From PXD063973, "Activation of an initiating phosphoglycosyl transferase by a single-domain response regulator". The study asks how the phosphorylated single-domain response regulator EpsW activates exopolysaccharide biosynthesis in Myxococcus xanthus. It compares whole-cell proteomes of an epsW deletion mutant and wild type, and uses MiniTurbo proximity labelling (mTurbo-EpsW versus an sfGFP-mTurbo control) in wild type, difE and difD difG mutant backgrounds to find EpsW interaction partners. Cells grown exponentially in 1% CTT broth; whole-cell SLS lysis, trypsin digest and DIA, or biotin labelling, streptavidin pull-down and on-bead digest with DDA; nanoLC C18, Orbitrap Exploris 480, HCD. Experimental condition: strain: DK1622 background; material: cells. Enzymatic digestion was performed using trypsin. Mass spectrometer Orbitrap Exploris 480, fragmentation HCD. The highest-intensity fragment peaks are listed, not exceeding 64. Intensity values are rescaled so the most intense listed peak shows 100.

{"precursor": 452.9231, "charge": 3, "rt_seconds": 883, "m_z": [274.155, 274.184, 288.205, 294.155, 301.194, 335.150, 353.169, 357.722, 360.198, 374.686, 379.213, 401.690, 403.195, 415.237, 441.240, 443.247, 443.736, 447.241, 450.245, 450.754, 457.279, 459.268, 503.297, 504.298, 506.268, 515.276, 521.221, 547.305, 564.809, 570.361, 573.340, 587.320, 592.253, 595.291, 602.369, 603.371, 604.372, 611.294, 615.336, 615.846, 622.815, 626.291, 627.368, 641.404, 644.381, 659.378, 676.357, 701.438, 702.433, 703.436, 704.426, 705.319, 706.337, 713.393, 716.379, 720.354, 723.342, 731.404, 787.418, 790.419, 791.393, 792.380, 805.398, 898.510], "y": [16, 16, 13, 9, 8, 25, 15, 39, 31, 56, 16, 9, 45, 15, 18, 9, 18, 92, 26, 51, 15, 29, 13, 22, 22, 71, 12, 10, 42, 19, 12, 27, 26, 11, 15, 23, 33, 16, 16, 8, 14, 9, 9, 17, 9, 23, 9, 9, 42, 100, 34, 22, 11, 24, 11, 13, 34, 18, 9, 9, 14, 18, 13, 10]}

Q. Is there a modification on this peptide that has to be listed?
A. Modifications to report: none.

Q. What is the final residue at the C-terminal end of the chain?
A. Arginine (R).

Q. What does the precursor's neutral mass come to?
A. In daltons, 1355.747, from (m/z − 1.00728) × 3.

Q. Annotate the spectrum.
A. [(360.198, "y3"), (441.240, "b9-17^2+"), (447.241, "precursor-17^3+"), (450.754, "y8^2+"), (457.279, "b5"), (459.268, "y4"), (506.268, "y10-17^2+"), (570.361, "b6"), (587.320, "y5"), (641.404, "b7"), (716.379, "y6"), (787.418, "y7"), (898.510, "b9")]

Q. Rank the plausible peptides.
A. KLSAGIAEQVQGR (0.95)